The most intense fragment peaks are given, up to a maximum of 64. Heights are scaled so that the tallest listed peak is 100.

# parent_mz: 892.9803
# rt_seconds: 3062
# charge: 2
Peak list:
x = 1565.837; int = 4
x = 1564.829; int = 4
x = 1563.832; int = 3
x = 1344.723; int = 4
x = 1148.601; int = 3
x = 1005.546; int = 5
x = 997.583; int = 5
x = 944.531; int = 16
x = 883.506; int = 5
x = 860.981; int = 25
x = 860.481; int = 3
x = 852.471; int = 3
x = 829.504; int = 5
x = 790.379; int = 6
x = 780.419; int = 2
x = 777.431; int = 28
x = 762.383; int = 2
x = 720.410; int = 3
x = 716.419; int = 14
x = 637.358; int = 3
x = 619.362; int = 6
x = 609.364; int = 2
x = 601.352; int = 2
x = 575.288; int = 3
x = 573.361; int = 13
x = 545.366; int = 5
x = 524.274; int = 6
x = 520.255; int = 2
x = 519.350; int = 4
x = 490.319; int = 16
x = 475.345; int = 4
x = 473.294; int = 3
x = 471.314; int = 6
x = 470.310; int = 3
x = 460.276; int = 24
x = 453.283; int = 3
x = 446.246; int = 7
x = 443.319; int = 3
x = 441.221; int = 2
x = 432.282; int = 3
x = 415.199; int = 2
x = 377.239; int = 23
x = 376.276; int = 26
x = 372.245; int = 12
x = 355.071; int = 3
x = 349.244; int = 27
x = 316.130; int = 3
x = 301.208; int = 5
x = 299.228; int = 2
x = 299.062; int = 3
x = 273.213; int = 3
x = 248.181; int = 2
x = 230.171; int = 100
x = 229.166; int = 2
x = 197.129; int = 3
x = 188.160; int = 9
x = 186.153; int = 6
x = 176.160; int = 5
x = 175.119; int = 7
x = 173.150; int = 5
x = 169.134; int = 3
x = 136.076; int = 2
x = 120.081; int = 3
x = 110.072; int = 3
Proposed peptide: [TMT6plex]-FM[Oxidation]IE[Methyl]LDGTENK[TMT6plex] (highly likely)
Theoretical neutral mass: 1783.9432 Da | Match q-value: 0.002
Assigned peaks:
230.171,whole tag
777.431,y5+
349.244,a1+
376.276,y1+
860.981,p-CH4SO++
460.276,b2-CH4SO+
377.239,b1+
944.531,b6-CH4SO+
490.319,y2+
716.419,b4-CH4SO+
573.361,b3-CH4SO+
524.274,b2+
619.362,y3+
829.504,b5-CH4SO+
1005.546,y7+
1344.723,y10-CH4SO+
120.081,F immonium
1148.601,y8+
473.294,y2-NH3+
720.410,y4+
637.358,b3+
601.352,y3-H2O+
609.364,a3+
780.419,b4+

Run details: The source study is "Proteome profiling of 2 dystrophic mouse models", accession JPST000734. The biological source of the sample is Mus musculus. The protein sample was treated with trypsin for digestion. Peptides were fragmented with HCD and the spectra were recorded on Q Exactive.